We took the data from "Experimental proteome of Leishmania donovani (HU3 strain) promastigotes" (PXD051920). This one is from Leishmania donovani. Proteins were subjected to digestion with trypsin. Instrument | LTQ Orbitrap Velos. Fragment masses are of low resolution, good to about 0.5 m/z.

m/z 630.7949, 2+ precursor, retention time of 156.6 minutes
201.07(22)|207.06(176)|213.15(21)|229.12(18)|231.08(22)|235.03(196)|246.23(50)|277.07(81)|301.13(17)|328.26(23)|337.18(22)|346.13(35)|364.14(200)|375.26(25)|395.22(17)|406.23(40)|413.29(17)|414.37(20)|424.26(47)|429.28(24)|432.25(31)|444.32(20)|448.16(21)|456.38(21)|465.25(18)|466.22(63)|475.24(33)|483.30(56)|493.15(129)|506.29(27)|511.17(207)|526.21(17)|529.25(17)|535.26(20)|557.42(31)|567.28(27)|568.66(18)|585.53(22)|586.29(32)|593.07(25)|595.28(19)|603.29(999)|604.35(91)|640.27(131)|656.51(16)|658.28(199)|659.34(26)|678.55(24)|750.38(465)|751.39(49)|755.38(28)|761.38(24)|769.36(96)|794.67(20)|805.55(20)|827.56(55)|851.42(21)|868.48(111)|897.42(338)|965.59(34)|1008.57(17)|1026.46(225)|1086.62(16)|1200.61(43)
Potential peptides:
- SFEFFPMEAR - high
Chemical formula: C59H81N13O16S
Theoretical neutral mass: 1259.5645 Da
Share of listed intensity explained: 76%
Bonds covered: 7 of 9
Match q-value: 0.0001
Observed mass: 1259.575 Da
Order not fixed by the main ion series: S1-F2, A9-R10
Annotation:
246.23,y_2
375.26,y_3
506.29,y_4
603.29,y_5
750.38,y_6
897.42,y_7
1026.46,y_8
235.03,b_2
364.14,b_3
511.17,b_4
658.28,b_5
755.38,b_6
586.29,y_5-NH3
346.13,b_3-H2O
493.15,b_4-H2O
640.27,b_5-H2O
868.48,b_7-H2O
207.06,a_2
483.30,a_4
604.35,y_5 M+1
659.34,b_5 M+1
751.39,y_6 M+1